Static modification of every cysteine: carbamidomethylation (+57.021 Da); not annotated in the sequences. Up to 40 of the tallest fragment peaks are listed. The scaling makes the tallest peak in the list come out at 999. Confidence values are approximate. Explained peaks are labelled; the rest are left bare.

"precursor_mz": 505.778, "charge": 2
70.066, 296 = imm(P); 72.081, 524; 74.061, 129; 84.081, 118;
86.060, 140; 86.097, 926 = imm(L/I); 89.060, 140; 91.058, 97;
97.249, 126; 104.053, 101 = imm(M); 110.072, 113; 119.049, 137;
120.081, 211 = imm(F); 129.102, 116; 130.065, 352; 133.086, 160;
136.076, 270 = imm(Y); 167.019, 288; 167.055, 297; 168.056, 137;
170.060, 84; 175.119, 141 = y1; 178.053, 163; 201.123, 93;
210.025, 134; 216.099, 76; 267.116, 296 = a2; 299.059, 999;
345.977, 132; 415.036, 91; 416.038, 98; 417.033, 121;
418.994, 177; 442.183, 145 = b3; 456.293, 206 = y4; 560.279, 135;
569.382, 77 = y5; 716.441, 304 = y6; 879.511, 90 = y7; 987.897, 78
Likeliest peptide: MYFLPAIR
Assignment confidence: confident, 99%
PTMs: none; Chemical formula: C49H75N11O10S; Bond coverage: 5 of 7; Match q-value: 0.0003; Neutral mass: 1009.541 Da

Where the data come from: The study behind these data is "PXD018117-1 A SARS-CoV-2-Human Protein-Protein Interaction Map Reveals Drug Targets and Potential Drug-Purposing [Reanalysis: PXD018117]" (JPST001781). enzyme=trypsin. Data acquired on Q Exactive Plus.